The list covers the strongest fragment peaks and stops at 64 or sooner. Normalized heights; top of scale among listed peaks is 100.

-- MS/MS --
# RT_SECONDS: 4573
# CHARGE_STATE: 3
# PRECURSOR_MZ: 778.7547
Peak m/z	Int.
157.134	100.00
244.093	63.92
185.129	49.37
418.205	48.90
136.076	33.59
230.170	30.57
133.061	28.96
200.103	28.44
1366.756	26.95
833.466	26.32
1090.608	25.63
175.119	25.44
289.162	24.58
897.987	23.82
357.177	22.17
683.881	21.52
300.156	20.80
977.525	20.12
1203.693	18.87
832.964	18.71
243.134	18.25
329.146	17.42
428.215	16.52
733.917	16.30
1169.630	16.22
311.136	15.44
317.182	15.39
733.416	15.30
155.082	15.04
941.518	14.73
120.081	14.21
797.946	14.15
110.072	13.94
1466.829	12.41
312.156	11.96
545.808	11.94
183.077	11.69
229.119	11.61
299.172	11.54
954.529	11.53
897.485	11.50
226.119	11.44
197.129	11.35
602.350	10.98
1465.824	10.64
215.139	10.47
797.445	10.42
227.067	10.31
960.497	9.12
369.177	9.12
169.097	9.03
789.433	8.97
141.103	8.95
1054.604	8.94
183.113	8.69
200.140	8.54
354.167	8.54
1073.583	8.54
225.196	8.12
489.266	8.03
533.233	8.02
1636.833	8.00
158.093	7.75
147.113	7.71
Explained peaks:
* 175.119 = y1+ +R
* 289.162 = y3+ +GG
* 418.205 = y4+ +E
* 533.233 = y5+ +D
* 977.525 = y7+ +SK(+229.16)
* 489.266 = y7++
* 1090.608 = y8+ +L
* 545.808 = y8++
* 1203.693 = y9+ +I
* 602.350 = y9++
* 1366.756 = y10+ +Y
* 683.881 = y10++
* 1465.824 = y11+ +V
* 733.416 = y11++
* 797.445 = y12++ +Q
* 832.964 = y13++ +A
* 897.485 = y14++ +E
* 185.129 = b2+ +AL
* 300.156 = b3+ +D
* 428.215 = b4+ +Q
* 158.093 = y1-NH3+
* 960.497 = y7-NH3+
* 1073.583 = y8-NH3+
* 157.134 = a2+
* 200.103 = int AQ
* 215.139 = int LE-CO
* 229.119 = int LD
* 243.134 = int LE
* 244.093 = int DQ
* 299.172 = int AQV
* 311.136 = int EAQ-H2O
* 329.146 = int EAQ
* 357.177 = int LDQ
* 136.076 = immonium Y
* 230.170 = intact tag
* 733.917 = y11++ isotope
* 797.946 = y12++ isotope
* 833.466 = y13++ isotope
* 897.987 = y14++ isotope
* 1466.829 = y11+ isotope
Hits:
1. ALDQLEAQVYILSK(+229.16)DEGGR - 0.99
Elemental formula: C99[13C]4H169N26[15N]O34
Calculated monoisotopic mass: 2333.2430 Da
Observed mass: 2333.242 Da

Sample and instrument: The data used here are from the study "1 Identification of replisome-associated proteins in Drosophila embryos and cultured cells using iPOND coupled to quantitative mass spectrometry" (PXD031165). Sample species: Drosophila melanogaster. Sample details: extract: iPOND streptavidin pull-down of EdU-labelled nascent chromatin; multiplexed conditions: EdU pulse and thymidine chase replicates. The protease used was trypsin. Fragmentation method: HCD.